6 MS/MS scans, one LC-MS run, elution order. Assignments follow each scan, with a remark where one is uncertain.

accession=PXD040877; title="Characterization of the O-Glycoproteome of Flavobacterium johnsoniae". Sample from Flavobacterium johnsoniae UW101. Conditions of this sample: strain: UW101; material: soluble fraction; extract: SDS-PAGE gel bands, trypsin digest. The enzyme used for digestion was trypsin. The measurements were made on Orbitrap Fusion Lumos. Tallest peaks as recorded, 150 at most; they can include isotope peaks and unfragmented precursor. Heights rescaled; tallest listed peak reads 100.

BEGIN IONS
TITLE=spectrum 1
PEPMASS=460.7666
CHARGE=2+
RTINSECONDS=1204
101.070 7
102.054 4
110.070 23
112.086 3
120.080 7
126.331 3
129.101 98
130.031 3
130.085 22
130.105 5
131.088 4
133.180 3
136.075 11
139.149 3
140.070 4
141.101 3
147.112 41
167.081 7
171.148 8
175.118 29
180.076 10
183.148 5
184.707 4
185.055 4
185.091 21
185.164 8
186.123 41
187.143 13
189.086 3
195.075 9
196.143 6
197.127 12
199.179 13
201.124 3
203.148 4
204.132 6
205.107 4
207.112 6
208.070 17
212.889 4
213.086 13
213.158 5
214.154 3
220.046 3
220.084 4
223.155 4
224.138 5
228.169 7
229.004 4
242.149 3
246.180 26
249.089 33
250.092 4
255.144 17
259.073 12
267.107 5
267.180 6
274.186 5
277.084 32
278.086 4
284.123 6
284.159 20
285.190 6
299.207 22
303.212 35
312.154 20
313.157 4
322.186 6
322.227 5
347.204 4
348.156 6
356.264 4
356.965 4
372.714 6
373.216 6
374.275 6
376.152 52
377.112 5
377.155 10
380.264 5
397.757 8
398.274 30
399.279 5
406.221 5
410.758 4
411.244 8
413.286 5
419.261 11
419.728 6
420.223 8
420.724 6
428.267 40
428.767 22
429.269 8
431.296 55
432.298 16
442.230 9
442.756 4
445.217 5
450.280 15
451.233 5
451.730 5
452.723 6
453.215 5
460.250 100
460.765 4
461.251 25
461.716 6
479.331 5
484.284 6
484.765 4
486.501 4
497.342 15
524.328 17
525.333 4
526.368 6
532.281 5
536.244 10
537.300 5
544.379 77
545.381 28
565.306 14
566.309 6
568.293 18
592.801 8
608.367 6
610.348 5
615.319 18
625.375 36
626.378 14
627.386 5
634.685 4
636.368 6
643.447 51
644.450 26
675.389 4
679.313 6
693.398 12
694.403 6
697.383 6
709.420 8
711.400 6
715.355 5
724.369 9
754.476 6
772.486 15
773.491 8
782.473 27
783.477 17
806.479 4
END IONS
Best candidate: M[Oxidation]EVIGKVK isolated at M+1 (0.99)
What each peak is: 147.112 = y1, 246.180 = y2, 374.275 = y3, 431.296 = y4, 544.379 = y5, 643.447 = y6, 322.227 = y6^2, 772.486 = y7, 277.084 = b2, 376.152 = b3, 129.101 = y1-18, 130.085 = y1-17, 228.169 = y2-18, 356.264 = y3-18, 413.286 = y4-18, 754.476 = y7-18, 213.086 = b2-64, 259.073 = b2-18, 312.154 = b3-64, 709.420 = b7-64, 249.089 = a2, 348.156 = a3, 428.267 = parent-64^2, 285.190 = GKV internal, 299.207 = IGK internal, 398.274 = VIGK internal, 102.054 = Imm-E, 130.105 = y1-18 M+1, 131.088 = y1-17 M+1, 250.092 = a2 M+1, 278.086 = b2 M+1, 313.157 = b3-64 M+1, 377.155 = b3 M+1, 399.279 = VIGK internal M+1, 428.767 = parent-64^2 M+1, 429.269 = parent-64^2 M+2, 432.298 = y4 M+1, 545.381 = y5 M+1, 644.450 = y6 M+1, 773.491 = y7 M+1

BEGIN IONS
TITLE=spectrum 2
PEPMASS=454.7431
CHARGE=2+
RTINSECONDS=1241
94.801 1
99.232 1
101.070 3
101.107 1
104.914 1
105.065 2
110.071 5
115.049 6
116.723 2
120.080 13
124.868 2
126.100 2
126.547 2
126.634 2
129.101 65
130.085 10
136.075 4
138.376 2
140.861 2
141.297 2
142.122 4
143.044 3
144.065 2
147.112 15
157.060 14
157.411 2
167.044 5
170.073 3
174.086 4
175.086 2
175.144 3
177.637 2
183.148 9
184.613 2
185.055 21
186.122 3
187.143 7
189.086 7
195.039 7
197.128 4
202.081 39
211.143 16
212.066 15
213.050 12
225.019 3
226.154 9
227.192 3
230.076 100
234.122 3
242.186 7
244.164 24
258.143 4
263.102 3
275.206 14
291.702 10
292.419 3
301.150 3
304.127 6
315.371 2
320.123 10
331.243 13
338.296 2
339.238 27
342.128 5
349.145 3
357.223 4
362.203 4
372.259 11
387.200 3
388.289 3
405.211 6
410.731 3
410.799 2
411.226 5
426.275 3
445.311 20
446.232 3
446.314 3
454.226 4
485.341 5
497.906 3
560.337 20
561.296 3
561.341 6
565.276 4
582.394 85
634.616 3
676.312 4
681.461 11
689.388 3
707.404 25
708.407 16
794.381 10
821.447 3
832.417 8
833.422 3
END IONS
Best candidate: SNFDGLKK (0.99)
Precursor error: -5.2 ppm
Specificity: one end was not made by the enzyme
What each peak is: 147.112 = y1, 275.206 = y2, 388.289 = y3, 445.311 = y4, 560.337 = y5, 707.404 = y6, 821.447 = y7, 411.226 = y7^2, 202.081 = b2, 349.145 = b3, 129.101 = y1-18, 130.085 = y1-17, 689.388 = y6-18, 185.055 = b2-17, 174.086 = a2, 446.232 = parent-17^2, 320.123 = FDG internal, 101.107 = Imm-K, 120.080 = Imm-F, 446.314 = y4 M+1, 561.341 = y5 M+1, 708.407 = y6 M+1

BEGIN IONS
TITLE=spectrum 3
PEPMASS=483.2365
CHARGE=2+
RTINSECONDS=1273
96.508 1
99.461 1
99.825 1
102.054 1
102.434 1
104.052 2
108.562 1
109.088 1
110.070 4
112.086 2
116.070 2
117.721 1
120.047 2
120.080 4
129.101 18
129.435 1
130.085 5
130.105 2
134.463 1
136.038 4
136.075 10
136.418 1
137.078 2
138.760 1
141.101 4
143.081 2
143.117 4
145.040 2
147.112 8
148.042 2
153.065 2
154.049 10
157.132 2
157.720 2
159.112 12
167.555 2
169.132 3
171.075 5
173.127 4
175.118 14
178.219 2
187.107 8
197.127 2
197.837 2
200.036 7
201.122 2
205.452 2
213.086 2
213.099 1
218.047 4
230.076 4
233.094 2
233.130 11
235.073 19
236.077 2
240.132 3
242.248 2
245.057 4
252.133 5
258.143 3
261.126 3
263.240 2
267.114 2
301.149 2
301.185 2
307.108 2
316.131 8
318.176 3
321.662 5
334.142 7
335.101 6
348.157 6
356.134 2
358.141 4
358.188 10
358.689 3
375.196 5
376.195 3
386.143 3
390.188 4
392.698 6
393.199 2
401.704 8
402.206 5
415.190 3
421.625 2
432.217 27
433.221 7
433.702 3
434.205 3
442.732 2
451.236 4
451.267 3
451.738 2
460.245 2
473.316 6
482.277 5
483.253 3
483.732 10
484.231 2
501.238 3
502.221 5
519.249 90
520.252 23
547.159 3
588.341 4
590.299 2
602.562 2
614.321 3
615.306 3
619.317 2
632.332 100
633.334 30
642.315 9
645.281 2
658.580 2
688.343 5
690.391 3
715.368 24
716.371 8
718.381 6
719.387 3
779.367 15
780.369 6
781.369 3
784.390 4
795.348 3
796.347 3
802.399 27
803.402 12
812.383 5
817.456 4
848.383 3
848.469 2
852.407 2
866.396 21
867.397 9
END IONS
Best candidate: VSM[Oxidation]LSGGE[Methyl]R (0.90)
Precursor error: -6.6 ppm
What each peak is: 175.118 = y1, 318.176 = y2, 375.196 = y3, 432.217 = y4, 519.249 = y5, 632.332 = y6, 779.367 = y7, 390.188 = y7^2, 866.396 = y8, 433.702 = y8^2, 187.107 = b2, 334.142 = b3, 301.149 = y2-17, 415.190 = y4-17, 501.238 = y5-18, 502.221 = y5-17, 614.321 = y6-18, 615.306 = y6-17, 715.368 = y7-64, 358.188 = y7-64^2, 802.399 = y8-64, 848.383 = y8-18, 401.704 = y8-64^2, 316.131 = b3-18, 159.112 = a2, 451.236 = parent-64^2, 173.127 = LS-28 internal, 201.122 = LS internal, 233.130 = M[Oxidation]L-28 internal, 235.073 = SM[Oxidation] internal, 240.132 = LSG-18 internal, 258.143 = LSG internal, 261.126 = M[Oxidation]L internal, 348.157 = SM[Oxidation]L internal, 104.052 = Imm-M, 112.086 = Imm-R-17, 236.077 = SM[Oxidation] internal M+1, 358.689 = y7-64^2 M+1, 376.195 = y3 M+1, 402.206 = y8-64^2 M+1, 433.221 = y4 M+1, 434.205 = y8^2 M+1, 451.738 = parent-64^2 M+1, 520.252 = y5 M+1, 633.334 = y6 M+1, 716.371 = y7-64 M+1, 780.369 = y7 M+1, 781.369 = y7 M+2, 803.402 = y8-64 M+1, 867.397 = y8 M+1

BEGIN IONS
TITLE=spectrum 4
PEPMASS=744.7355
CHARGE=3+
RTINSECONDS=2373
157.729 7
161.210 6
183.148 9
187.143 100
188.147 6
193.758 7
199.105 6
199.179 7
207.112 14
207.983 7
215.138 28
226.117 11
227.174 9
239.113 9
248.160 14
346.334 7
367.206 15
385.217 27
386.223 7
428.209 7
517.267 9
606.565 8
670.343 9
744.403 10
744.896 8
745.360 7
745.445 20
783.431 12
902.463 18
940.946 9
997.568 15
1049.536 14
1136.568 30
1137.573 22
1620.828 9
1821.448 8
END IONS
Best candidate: TILNKLNEAVSFE[Methyl]NFLHTK (0.35)
What each peak is: 248.160 = y2, 385.217 = y3, 902.463 = y7, 1049.536 = y8, 1136.568 = y9, 215.138 = b2, 997.568 = b9, 367.206 = y3-18, 187.143 = a2, 199.179 = IL-28 internal, 227.174 = IL internal, 239.113 = HT internal, 428.209 = LNEA internal, 188.147 = a2 M+1, 386.223 = y3 M+1, 1137.573 = y9 M+1

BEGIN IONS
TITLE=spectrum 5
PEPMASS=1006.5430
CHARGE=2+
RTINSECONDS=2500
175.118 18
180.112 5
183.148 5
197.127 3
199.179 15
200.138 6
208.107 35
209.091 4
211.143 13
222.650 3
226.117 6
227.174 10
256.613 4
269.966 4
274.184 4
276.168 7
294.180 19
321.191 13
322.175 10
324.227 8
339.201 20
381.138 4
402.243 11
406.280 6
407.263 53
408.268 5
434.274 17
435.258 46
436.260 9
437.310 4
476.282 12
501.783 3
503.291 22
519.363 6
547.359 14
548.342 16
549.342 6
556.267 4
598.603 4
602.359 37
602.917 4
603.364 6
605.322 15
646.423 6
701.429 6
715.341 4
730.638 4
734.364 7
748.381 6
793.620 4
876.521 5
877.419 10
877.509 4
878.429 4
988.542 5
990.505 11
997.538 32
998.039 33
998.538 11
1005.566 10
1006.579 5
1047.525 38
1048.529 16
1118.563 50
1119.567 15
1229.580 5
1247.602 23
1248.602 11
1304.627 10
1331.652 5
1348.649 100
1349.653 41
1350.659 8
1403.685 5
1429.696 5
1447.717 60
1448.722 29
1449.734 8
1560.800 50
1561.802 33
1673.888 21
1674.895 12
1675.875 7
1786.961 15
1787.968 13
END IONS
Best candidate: QPIILVTEAGLE[Methyl]EETVTR (0.50); or QPIILVTEAGLEE[Methyl]ETVTR (0.40)
Localization is not certain.
What each peak is, assuming the first: 175.118 = y1, 276.168 = y2, 476.282 = y4, 605.322 = y5, 734.364 = y6, 877.419 = y7, 990.505 = y8, 1047.525 = y9, 1118.563 = y10, 1247.602 = y11, 1348.649 = y12, 1447.717 = y13, 1560.800 = y14, 1673.888 = y15, 1786.961 = y16, 226.117 = b2, 339.201 = b3, 1429.696 = y13-18, 208.107 = b2-18, 209.091 = b2-17, 321.191 = b3-18, 322.175 = b3-17, 434.274 = b4-18, 435.258 = b4-17, 547.359 = b5-18, 548.342 = b5-17, 646.423 = b6-18, 876.521 = b8-18, 997.538 = parent-18^2, 183.148 = PI-28 internal, 199.179 = II-28 internal, 211.143 = PI internal, 227.174 = II internal, 324.227 = PII internal, 437.310 = PIIL internal, 436.260 = b4-17 M+1, 549.342 = b5-17 M+1, 878.429 = y7 M+1, 998.039 = parent-18^2 M+1, 998.538 = parent-18^2 M+2, 1048.529 = y9 M+1, 1119.567 = y10 M+1, 1248.602 = y11 M+1, 1349.653 = y12 M+1, 1350.659 = y12 M+2, 1448.722 = y13 M+1, 1449.734 = y13 M+2, 1561.802 = y14 M+1, 1674.895 = y15 M+1, 1787.968 = y16 M+1

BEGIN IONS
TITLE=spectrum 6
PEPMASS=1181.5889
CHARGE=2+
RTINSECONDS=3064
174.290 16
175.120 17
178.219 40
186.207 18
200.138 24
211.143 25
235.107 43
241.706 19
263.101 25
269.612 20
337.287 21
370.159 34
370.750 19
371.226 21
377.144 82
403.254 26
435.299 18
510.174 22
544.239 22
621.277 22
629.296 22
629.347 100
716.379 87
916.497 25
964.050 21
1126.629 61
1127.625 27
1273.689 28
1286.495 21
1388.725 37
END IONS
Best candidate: DFNLANEGIDFPLSISPEE[Methyl]LK (0.30); or DFNLANEGIDFPLSISPE[Methyl]ELK (0.10)
Localization is not certain.
What each peak is, assuming the first: 403.254 = y3, 629.347 = y5, 716.379 = y6, 916.497 = y8, 1126.629 = y10, 1273.689 = y11, 1388.725 = y12, 263.101 = b2, 377.144 = b3, 544.239 = b5-17, 235.107 = a2, 211.143 = PL internal, 370.159 = PEE[Methyl] internal, 1127.625 = y10 M+1